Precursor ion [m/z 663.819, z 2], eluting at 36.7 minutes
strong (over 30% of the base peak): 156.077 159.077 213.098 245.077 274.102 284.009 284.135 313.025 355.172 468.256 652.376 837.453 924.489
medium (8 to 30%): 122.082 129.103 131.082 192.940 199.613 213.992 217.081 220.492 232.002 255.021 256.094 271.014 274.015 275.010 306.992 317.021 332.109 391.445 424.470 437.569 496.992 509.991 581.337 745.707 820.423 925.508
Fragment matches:
156.077	y1
213.098	y2
284.135	y3
355.172	y4
468.256	y5
581.337	y6
652.376	y7
837.453	y9
924.489	y10
159.077	b2
274.102	b3
820.423	y9-NH3
256.094	b3-H2O
131.082	a2
217.081	ES internal
245.077	DE internal
332.109	DES internal
Sequences that fit:
* SADESGQALLAAGH (prob. 99%)
PTMs: none
Elemental formula: C54H87N17O22
Theoretical neutral mass: 1325.6212 Da
Species: Homo sapiens
Order not shown by the fragments: S1-A2, G6-Q7

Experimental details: The sample analysed here came from Homo sapiens. Peptide fragmentation: HCD.